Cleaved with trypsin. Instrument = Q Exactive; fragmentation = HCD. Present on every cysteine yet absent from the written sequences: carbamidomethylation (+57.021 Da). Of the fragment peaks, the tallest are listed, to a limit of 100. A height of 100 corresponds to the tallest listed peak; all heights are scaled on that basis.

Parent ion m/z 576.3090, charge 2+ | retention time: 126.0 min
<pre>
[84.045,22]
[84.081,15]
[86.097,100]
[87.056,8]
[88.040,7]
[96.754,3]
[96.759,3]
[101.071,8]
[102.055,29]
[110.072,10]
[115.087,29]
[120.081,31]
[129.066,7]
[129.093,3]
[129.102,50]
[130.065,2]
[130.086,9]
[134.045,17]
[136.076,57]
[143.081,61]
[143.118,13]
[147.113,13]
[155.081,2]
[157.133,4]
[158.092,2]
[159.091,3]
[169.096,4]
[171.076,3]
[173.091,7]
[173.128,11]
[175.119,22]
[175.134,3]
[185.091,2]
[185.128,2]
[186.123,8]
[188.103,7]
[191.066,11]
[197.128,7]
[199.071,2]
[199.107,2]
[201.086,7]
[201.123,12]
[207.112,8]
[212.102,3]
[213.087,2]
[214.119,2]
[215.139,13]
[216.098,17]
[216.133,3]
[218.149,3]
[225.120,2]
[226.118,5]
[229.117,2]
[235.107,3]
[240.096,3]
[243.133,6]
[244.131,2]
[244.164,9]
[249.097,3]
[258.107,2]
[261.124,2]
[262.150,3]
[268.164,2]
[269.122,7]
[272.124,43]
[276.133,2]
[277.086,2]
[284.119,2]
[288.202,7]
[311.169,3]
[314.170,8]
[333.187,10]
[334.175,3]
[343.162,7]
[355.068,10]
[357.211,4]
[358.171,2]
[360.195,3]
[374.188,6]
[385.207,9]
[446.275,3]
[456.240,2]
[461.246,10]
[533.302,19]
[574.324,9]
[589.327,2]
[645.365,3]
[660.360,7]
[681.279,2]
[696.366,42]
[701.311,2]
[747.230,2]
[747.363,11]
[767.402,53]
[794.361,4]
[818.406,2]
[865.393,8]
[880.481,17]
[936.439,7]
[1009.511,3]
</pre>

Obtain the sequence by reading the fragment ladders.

Precursor: m/z 576.3090; charge: 2+; neutral mass: 1150.603 Da.

Stepping through the y ions from the C-terminus, beginning from water plus a proton (19.018):
y1 175.119: +156.101 = R
y2 262.150: +87.031 = S
y3 333.187: +71.037 = A
y4 446.275: +113.088 = L/I
y5 533.302: +87.027 = S
y6 696.366: +163.064 = Y
y7 767.402: +71.036 = A
y8 880.481: +113.079 = L/I
The gap from the last y ion to the whole peptide (MH+) is 271.13, which corresponds to a gap that may be D + R (this step gives no order)

With a proton (1.007) as the starting point, the b ladder from the N-terminus reads:
b2 143.081: +142.074 = maybe A + A
b3 272.124: +129.043 = E
b4 385.207: +113.083 = L/I
b5 456.240: +71.033 = A

So far the sequence reads [gap 142.074]ELAYSLASR, with masses in place of the unread parts. L = Leu or Ile.

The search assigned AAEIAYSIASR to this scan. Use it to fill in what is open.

AA accounts for the 142.074 gap (calc. 142.074).
Its calculated mass is 1150.598 Da, and the precursor gives 1150.603.

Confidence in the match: confident, 99%
Peak identities:
ion	m/z
E-H2O immonium	84.05
L/I immonium	86.10
E immonium	102.06
a2+	115.09
Y immonium	136.08
b2+	143.08
internal IA-CO	157.13
y1-NH3+	158.09
internal AE-CO	173.09
internal SI-CO	173.13
y1+	175.12
internal IA	185.13
internal AE	201.09
internal SI	201.12
internal AY-CO	207.11
internal EI-CO	215.14
internal EI-H2O	225.12
internal AY	235.11
internal EI	243.13
a3+	244.13
y2+	262.15
b3+	272.12
internal AEI	314.17
y3+	333.19
a4+	357.21
b4+	385.21
y4+	446.28
b5+	456.24
y5+	533.30
y6+	696.37
y7+	767.40
y8+	880.48